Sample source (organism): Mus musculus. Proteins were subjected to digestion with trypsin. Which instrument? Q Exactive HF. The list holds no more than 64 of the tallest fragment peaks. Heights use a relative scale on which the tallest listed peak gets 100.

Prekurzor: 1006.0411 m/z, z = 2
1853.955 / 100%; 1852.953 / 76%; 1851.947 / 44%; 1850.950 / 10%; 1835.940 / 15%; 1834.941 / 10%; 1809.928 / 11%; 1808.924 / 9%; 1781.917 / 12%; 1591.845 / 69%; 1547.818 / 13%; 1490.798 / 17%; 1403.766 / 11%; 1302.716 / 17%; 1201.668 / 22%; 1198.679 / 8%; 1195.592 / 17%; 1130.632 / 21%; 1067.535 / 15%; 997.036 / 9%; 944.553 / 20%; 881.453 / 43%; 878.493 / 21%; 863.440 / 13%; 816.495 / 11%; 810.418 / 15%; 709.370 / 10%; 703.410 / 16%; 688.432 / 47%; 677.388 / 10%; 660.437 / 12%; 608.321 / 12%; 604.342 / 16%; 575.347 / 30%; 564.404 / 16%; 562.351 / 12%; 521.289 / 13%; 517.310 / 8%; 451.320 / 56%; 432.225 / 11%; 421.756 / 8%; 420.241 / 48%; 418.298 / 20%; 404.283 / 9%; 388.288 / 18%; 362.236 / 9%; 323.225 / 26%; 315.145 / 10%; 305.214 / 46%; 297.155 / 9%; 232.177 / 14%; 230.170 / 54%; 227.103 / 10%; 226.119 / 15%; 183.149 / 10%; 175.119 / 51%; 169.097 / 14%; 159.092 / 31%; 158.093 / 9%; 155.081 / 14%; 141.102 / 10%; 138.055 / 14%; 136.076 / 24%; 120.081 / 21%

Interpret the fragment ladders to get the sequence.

For the precursor at m/z 1006.0411 in charge state 2+, the neutral mass is 2010.068 Da.

Reading the y ions from the C-terminus, with water plus a proton (19.018) as the start:
y1 175.119: +156.101 = R
y? 517.310: +342.191 = a gap that fits R + W (order open)
y? 604.342: +87.032 = S
y? 703.410: +99.068 = V
y? 816.495: +113.085 = L/I
y? 944.553: +128.058 = Q
y? 1130.632: +186.079 = W
y? 1201.668: +71.036 = A
y? 1302.716: +101.048 = T
y? 1403.766: +101.050 = T
y? 1490.798: +87.032 = S
y? 1591.845: +101.047 = T
MH+ exceeds the last y ion by 419.23, corresponding to D with the terminal +304.21

b ladder, starting at 1.007 for a proton, read from the N-terminus:
b1 420.241: +419.234 = D with the terminal +304.21
b2 521.289: +101.048 = T
b3 608.321: +87.032 = S
b4 709.370: +101.049 = T
b5 810.418: +101.048 = T
b6 881.453: +71.035 = A
b7 1067.535: +186.082 = W
b8 1195.592: +128.057 = Q

What the steps support is [TMTpro]-DTSTTAWQLVS{342.191}R; they leave the rest open. Each L may be isoleucine.

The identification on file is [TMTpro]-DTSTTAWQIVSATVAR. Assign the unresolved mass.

342.191: ATVA, 342.190 by calculation
Its calculated mass is 2010.071 Da, and the precursor gives 2010.068.

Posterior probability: 99%
Peak labels: 175.119 (y1), 517.310 (y5), 604.342 (y6), 703.410 (y7), 816.495 (y8), 944.553 (y9), 1130.632 (y10), 1201.668 (y11), 1302.716 (y12), 1403.766 (y13), 1490.798 (y14), 1591.845 (y15), 420.241 (b1), 521.289 (b2), 608.321 (b3), 709.370 (b4), 810.418 (b5), 881.453 (b6), 1067.535 (b7), 1195.592 (b8), 158.093 (y1-NH3), 863.440 (b6-H2O), 997.036 (prec-H2O(2+)), 159.092 (W immonium), 305.214 (cleaved tag)